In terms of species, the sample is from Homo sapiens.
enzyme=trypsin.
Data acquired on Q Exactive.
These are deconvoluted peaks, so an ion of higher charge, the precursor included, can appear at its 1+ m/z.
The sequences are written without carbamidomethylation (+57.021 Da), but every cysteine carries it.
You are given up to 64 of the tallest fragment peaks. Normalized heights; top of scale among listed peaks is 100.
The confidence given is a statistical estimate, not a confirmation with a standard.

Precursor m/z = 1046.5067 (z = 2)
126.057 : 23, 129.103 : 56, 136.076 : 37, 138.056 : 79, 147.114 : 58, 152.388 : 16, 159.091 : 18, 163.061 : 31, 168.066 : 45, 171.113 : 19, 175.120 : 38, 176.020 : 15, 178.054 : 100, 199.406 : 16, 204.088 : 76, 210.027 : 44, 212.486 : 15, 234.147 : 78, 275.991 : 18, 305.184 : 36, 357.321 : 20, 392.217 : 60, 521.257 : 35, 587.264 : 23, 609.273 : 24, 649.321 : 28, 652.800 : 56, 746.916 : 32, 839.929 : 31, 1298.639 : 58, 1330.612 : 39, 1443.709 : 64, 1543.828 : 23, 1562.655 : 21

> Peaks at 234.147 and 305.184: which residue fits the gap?
The residue mass of alanine (A) is 71.037, which matches the gap of 71.037.

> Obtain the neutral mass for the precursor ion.
2090.999 Da, obtained as 2 × (m/z − 1.00728).

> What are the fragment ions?
147.11 = y1; 234.15 = y2; 305.18 = y3; 392.22 = y4; 521.26 = y5; 649.32 = y6; 171.11 = b2; 609.27 = b11++; 1330.61 = b12; 1443.71 = b13; 129.10 = y1-H2O

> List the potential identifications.
VAEDGETREETLLQESASK, 99%

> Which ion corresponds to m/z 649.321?
Assignment for m/z 649.321: y6, i.e. the last 6 residues (QESASK), charge 1+.

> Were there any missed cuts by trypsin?
Yes, 1; the enzyme did not cut after R8.

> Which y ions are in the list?
y1, y2, y3, y4, y5 and y6.